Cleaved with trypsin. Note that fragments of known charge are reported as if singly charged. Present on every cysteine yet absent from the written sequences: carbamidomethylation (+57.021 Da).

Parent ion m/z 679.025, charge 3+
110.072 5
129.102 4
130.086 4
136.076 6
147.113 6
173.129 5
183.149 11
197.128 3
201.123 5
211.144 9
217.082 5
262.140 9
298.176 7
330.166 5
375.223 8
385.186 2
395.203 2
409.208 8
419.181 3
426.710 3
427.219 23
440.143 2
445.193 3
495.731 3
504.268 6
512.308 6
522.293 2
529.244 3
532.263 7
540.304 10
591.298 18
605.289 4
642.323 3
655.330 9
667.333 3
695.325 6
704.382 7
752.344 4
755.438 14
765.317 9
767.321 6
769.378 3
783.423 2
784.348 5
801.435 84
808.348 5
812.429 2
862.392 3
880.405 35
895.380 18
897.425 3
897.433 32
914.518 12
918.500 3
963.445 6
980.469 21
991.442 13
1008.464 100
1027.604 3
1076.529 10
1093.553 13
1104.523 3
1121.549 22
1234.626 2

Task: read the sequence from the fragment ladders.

For the precursor at m/z 679.025 in charge state 3+, the neutral mass is 2034.053 Da.

y series (read from the C-terminus; start 19.018, water plus a proton):
y1 147.113: +128.095 = K
y2 262.140: +115.027 = D
y3 375.223: +113.083 = L/I
y4 504.268: +129.045 = E
y5 591.298: +87.030 = S
y6 704.382: +113.084 = L/I
y7 801.435: +97.053 = P
y8 914.518: +113.083 = L/I
y9 1027.604: +113.086 = L/I
Subtract the last y ion from the whole peptide (MH+): 1007.46 = a stretch of undetermined residues

b ladder as read from the N-terminus, with a proton (1.007) as the base:
b2 201.123: +200.116 = a gap that could be L/I + S, or T + V
b4 395.203: +194.080 = a gap that could be G + H
b5 532.263: +137.060 = H
b6 695.325: +163.062 = Y
b7 752.344: +57.019 = G
b8 880.405: +128.061 = Q
b9 1008.464: +128.059 = Q
b10 1121.549: +113.085 = L/I
b11 1234.626: +113.077 = L/I

Together the steps give (200.116 Da)(194.080 Da)HYGQQLLPLSELDK, with each open stretch written as its mass. Each L may be isoleucine.

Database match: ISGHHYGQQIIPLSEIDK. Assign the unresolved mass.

200.116 Da is IS, whose residues add up to 200.116.
194.080 Da is GH, whose residues add up to 194.080.
Total: 2034.053 Da calculated, 2034.053 Da from the precursor.

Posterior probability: 0.99
Fragment matches:
147.113	y1
262.140	y2
375.223	y3
504.268	y4
591.298	y5
704.382	y6
801.435	y7
914.518	y8
1027.604	y9
201.123	b2
395.203	b4
532.263	b5
695.325	b6
752.344	b7
880.405	b8
1008.464	b9
1121.549	b10
1234.626	b11
129.102	y1-H2O
130.086	y1-NH3
783.423	y7-H2O
812.429	y14-NH3^2
862.392	b8-H2O
991.442	b9-NH3
495.731	b9-H2O^2
1104.523	b10-NH3
173.129	a2
667.333	a6
980.469	a9
1093.553	a10
183.149	internal IP-CO
211.144	internal IP
217.082	internal SE
298.176	internal PLS
330.166	internal LSE
419.181	internal SGHH
427.219	internal PLSE
445.193	internal SEID
540.304	internal PLSEI
655.330	internal PLSEID
110.072	imm(H)
136.076	imm(Y)